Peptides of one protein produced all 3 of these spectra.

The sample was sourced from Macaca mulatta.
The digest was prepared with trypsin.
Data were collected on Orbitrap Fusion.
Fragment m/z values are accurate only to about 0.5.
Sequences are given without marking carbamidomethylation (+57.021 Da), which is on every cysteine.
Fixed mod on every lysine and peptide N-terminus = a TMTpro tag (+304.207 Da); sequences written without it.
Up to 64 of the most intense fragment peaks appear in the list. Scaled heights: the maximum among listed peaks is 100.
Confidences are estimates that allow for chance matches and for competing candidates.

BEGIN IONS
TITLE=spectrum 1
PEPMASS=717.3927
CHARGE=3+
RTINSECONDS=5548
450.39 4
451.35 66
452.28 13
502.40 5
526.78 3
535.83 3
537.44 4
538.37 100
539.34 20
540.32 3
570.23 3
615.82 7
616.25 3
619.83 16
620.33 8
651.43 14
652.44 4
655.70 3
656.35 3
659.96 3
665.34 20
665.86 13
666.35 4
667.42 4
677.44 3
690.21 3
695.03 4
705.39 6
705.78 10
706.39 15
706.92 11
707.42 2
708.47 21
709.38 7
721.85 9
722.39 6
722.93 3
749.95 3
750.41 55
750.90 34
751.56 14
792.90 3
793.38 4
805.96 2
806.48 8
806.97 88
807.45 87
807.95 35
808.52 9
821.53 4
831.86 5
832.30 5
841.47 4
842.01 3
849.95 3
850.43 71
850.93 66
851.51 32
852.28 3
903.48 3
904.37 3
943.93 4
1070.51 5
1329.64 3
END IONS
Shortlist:
1. FTTDDSVCVLGISK: confident
Labelled peaks:
m/z 451.35: y1
m/z 538.37: y2
m/z 651.43: y3
m/z 708.47: y4
m/z 821.53: y5
m/z 849.95: y13 2+
m/z 1070.51: b7
m/z 535.83: b7 2+
m/z 615.82: b8 2+
m/z 1329.64: b9
m/z 665.34: b9 2+
m/z 721.85: b10 2+
m/z 750.41: b11 2+
m/z 806.97: b12 2+
m/z 850.93: b13 2+
m/z 526.78: b7-H2O 2+
m/z 656.35: b9-H2O 2+
m/z 539.34: y2 M+1
m/z 652.44: y3 M+1
m/z 709.38: y4 M+1

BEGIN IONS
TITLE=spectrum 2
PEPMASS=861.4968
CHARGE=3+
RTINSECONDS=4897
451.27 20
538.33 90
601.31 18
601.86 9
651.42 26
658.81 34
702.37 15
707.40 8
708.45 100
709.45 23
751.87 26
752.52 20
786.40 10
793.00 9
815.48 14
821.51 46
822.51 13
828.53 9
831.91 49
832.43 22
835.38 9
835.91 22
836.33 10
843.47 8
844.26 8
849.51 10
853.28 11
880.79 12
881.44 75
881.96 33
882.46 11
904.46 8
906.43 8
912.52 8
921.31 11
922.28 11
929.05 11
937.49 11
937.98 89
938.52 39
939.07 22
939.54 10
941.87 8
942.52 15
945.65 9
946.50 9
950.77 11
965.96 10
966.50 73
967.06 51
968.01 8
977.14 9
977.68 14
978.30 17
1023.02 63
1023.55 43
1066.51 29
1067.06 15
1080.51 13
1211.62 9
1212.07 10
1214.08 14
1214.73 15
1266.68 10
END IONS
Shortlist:
1. KFTTDDSVCVLGISK: confident
Labelled peaks:
m/z 451.27: y1
m/z 538.33: y2
m/z 651.42: y3
m/z 708.45: y4
m/z 821.51: y5
m/z 1266.68: y9
m/z 601.31: b5 2+
m/z 658.81: b6 2+
m/z 702.37: b7 2+
m/z 751.87: b8 2+
m/z 831.91: b9 2+
m/z 881.44: b10 2+
m/z 937.98: b11 2+
m/z 966.50: b12 2+
m/z 1023.02: b13 2+
m/z 1066.51: b14 2+
m/z 822.51: y5 M+1

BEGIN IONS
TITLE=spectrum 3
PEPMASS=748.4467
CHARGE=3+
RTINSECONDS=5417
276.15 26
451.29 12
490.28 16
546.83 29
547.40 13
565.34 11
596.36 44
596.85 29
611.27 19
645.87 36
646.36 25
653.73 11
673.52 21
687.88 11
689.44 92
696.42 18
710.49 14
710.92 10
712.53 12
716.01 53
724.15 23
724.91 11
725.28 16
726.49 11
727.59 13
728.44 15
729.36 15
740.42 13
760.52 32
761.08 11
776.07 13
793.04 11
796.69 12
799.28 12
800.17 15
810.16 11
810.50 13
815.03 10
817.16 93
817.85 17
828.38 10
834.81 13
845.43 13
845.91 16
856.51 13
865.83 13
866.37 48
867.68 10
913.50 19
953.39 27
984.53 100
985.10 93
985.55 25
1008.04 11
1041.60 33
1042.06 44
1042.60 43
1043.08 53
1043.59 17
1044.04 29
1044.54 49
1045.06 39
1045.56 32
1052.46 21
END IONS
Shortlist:
1. IKELVVTQLGYDTR: confident
Labelled peaks:
m/z 276.15: y2
m/z 611.27: y5
m/z 724.15: y6
m/z 953.39: y8
m/z 1052.46: y9
m/z 913.50: y13 2+
m/z 490.28: b3 2+
m/z 546.83: b4 2+
m/z 596.36: b5 2+
m/z 645.87: b6 2+
m/z 696.42: b7 2+
m/z 760.52: b8 2+
m/z 817.16: b9 2+
m/z 845.43: b10 2+
m/z 984.53: b12 2+

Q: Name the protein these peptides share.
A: ATP-dependent 6-phosphofructokinase (PFKP, A0A1D5RKW8).

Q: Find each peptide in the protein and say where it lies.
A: IKELVVTQLGYDTR (250-263), KFTTDDSVCVLGISK (723-737), FTTDDSVCVLGISK (724-737).

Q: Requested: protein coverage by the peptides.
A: Coverage by residue: 29 of 797 (4%).